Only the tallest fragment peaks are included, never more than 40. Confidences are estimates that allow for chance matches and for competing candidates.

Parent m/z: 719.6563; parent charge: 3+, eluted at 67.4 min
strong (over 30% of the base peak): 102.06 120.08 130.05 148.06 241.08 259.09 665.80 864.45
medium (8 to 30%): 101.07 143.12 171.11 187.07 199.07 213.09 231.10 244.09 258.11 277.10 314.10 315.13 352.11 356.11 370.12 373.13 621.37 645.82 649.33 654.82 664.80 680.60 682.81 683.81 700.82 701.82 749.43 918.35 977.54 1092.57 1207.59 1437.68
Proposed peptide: VALSHLQDIDDTEADQEEE
Assignment confidence: 0.99
Share of listed intensity explained: 66%
Cleavages seen: 11 of 18
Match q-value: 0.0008
Observed mass: 2155.947 Da
Order not shown by the fragments: V1-A2, L3-L6, A14-E17
Fragment annotation:
m/z 148.06: y1
m/z 259.09: y2-H2O
m/z 102.06: Imm-E
m/z 130.05: y1-H2O
m/z 864.45: b8
m/z 977.54: b9
m/z 171.11: b2
m/z 143.12: a2
m/z 244.09: internal-QD
m/z 258.11: internal-QE
m/z 749.43: b7
m/z 654.82: b12++
m/z 1207.59: b11
m/z 277.10: y2
m/z 101.07: Imm-Q
m/z 187.07: internal-AD
m/z 1092.57: b10
m/z 315.13: internal-ADQ
m/z 213.09: internal-TE-H2O
m/z 373.13: internal-DQE
m/z 621.37: b6
m/z 231.10: internal-TE
m/z 645.82: b12-H2O++
m/z 1437.68: b13

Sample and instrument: The analysed material came from Arabidopsis thaliana. Stress-specific interactors of the SUMO E2 enzyme SCE1 were studied by anti-GFP immunoprecipitation from Arabidopsis root cultures under control, salt, mannitol and flg22 treatments. Root lines expressing GFP-tagged VAM3 or SHR served as negative controls for non-specific binding. Sample conditions: material: root culture anti-GFP immunoprecipitate; genotype: pMDS1-SHR (GFP negative control line). Digestion: trypsin. What were the spectra measured on? Q Exactive.